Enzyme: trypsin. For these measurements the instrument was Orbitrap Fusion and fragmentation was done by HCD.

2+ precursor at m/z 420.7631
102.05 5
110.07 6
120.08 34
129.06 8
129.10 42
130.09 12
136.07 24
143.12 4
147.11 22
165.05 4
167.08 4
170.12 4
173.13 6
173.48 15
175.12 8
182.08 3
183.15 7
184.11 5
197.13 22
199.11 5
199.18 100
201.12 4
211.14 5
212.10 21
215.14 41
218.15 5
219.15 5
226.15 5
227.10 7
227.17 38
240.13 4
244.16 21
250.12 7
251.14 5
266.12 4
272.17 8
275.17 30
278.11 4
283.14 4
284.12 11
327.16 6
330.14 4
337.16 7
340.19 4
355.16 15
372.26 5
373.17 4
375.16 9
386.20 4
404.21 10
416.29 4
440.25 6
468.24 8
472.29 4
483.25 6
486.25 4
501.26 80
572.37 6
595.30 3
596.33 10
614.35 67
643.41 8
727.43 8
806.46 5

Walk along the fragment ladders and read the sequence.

With m/z 420.7631 and charge 2+, the precursor has a neutral mass of 839.512 Da.

y-ion ladder, read starting at the C-terminus, from H2O plus a proton (19.018):
y1 147.11: +128.09 = K
y2 218.15: +71.04 = A
y3 275.17: +57.02 = G
y4 404.21: +129.04 = E
y5 501.26: +97.05 = P
y6 614.35: +113.09 = L/I
y7 727.43: +113.08 = L/I
Beyond the last y ion, up to the whole peptide (MH+): 113.09 = L/I

The match is LILPEGAK (calculated mass 839.512 Da). Telling L from I takes more than these masses.

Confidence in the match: 99%
Matched peaks:
mz,ion
147.11,y1
218.15,y2
275.17,y3
404.21,y4
501.26,y5
251.14,y5^2
614.35,y6
727.43,y7
227.17,b2
129.10,y1-18
130.09,y1-17
201.12,y2-17
386.20,y4-18
483.25,y5-18
596.33,y6-18
199.18,a2
129.06,int GA
183.15,int LP-28
199.11,int PE-28
211.14,int LP
227.10,int PE
284.12,int PEG
355.16,int PEGA
102.05,immonium E